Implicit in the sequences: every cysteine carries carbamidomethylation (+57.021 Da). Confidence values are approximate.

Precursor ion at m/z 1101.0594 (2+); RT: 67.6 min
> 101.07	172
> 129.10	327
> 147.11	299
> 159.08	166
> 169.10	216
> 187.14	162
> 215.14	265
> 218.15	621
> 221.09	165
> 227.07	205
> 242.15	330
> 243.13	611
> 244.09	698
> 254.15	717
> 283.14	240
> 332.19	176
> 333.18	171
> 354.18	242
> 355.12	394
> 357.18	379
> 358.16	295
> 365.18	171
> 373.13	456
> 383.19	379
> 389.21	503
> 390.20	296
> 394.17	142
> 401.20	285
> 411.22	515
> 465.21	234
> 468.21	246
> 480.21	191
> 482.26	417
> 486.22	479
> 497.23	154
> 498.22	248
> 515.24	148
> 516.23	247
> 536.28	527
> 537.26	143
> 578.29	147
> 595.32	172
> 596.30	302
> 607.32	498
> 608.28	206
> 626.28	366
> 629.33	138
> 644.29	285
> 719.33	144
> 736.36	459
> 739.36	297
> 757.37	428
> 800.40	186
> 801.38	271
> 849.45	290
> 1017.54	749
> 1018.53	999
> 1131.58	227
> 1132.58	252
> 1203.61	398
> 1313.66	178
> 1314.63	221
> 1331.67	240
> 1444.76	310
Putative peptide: GTLEDQIIQAN[Deamidated]PALEAFGNAK [98%]
Molecular formula: C96H153N25O34; Monoisotopic mass: 2200.1012 Da; Precursor mass error: +1.4 ppm; Share of listed intensity explained: 68%; Observed mass: 2200.104 Da; Stretches of unproven order: G1-T2, L3-E4, I8-N11, P12-A13
Assigned peaks: [(1017.54, "y10"), (254.15, "b3-18"), (244.09, "internal DQ"), (218.15, "y2"), (243.13, "internal LE"), (536.28, "y5"), (411.22, "internal PALE"), (389.21, "y4"), (607.32, "y6"), (486.22, "internal LEDQ"), (736.36, "y7"), (373.13, "internal EDQ"), (757.37, "b7"), (482.26, "internal PALEA"), (355.12, "internal EDQ-18"), (357.18, "internal DQI"), (383.19, "b4-18"), (626.28, "b6-18"), (242.15, "internal QI"), (129.10, "y1-18"), (147.11, "y1"), (739.36, "b7-18"), (358.16, "internal LED"), (849.45, "y8"), (644.29, "b6"), (401.20, "b4"), (215.14, "internal TL"), (498.22, "b5-18"), (516.23, "b5"), (1314.63, "y13-17"), (169.10, "internal PA"), (1313.66, "y13-18"), (332.19, "y3"), (101.07, "Imm-Q"), (159.08, "b2"), (187.14, "internal TL-28"), (719.33, "y7-17"), (629.33, "internal PALEAF")]

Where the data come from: Sample source (organism): Homo sapiens. The sample: clinical group: histologically normal; time: adult; material: esophagus; extract: SDS-PAGE gel protein fractionation; method: gel fractionation, LTQ Orbitrap Velos; fraction: 18. Proteins were subjected to digestion with trypsin. The spectra were recorded with HCD fragmentation.